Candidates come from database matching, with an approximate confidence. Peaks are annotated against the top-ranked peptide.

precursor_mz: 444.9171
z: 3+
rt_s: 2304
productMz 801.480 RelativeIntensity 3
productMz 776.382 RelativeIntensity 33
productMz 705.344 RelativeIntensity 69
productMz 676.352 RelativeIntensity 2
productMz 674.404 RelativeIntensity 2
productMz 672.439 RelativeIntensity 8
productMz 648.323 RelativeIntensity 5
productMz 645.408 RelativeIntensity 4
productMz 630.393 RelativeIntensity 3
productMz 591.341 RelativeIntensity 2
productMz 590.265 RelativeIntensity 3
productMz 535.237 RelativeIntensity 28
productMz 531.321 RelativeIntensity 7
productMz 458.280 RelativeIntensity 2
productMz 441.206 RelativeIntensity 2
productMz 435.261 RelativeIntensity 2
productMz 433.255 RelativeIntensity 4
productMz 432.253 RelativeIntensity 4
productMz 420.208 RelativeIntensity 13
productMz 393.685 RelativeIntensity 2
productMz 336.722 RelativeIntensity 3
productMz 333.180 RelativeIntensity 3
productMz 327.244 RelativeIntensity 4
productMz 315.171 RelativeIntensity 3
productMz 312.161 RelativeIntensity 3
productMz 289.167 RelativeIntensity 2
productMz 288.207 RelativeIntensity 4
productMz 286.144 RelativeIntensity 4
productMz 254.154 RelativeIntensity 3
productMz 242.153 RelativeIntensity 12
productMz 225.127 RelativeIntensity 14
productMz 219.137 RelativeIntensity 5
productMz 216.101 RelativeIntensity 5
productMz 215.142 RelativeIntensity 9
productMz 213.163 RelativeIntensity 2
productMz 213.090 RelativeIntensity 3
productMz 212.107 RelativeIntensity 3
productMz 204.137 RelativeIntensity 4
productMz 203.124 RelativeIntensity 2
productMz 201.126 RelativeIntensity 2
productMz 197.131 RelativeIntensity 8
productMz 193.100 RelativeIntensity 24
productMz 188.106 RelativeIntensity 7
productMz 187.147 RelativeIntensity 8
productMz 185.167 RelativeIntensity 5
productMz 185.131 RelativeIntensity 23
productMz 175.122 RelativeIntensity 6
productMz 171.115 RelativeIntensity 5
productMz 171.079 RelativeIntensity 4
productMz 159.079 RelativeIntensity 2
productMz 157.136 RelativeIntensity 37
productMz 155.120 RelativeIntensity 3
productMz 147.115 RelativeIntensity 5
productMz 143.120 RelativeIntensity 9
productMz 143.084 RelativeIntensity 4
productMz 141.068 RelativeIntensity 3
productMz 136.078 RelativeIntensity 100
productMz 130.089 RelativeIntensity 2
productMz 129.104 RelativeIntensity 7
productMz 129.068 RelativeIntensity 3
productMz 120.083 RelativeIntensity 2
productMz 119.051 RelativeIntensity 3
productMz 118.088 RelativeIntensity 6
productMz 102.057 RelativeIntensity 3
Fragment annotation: 130.089 y1-NH3; 147.115 y1; 531.321 y5; 590.265 b5; 630.393 y6
Candidates:
  KM[+15.9949]AENIVDVAVK	0.55
  something else	0.45

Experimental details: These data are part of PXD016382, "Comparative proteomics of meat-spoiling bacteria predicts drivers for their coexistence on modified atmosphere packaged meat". Experimental condition: material: bacterial cells; medium: meat simulation medium; time: exponential growth phase. Enzyme used for proteolysis: trypsin. The instrument in this experiment was Q Exactive HF-X; ions were fragmented by HCD.